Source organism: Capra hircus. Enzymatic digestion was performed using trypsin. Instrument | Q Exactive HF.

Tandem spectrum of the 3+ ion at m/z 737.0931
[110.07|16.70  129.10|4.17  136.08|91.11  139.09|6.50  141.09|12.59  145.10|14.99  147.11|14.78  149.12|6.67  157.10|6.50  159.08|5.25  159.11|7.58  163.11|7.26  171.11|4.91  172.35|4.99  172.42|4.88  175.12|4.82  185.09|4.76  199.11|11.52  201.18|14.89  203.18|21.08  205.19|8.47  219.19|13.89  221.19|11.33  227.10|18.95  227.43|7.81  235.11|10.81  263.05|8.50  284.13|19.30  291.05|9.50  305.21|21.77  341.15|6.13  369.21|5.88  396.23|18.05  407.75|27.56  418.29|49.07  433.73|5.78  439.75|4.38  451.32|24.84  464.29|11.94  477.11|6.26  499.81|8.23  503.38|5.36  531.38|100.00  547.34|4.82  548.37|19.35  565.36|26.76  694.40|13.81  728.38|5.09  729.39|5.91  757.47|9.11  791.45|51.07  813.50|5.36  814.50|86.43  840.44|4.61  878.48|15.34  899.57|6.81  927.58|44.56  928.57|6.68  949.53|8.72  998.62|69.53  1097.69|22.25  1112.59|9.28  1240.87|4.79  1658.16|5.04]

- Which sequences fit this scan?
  {"(itraq8)-LLPEGLAVYASPENK(itraq8)": "99%"}

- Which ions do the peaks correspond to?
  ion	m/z
b2	531.38
imm. Y	136.08
b5	814.50
b7	998.62
y4	791.45
b1	418.29
b6	927.58
y2	565.36
y1	451.32
b8	1097.69
whole tag	305.21
int PEG	284.13
int PE	227.10
y4++	396.23
y5	878.48
y3	694.40
int PE-CO	199.11
int YA	235.11
y7	1112.59
b4	757.47
y6	949.53
int SP-CO	157.10
a2	503.38
int AS	159.08
int GL	171.11
int SP	185.09
y5++	439.75

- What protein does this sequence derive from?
  Large ribosomal subunit protein bL9m (MRPL9, A0A452E9L1), residues 124 to 138.

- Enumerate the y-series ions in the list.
  y1, y2, y3, y4, y5, y6 and y7.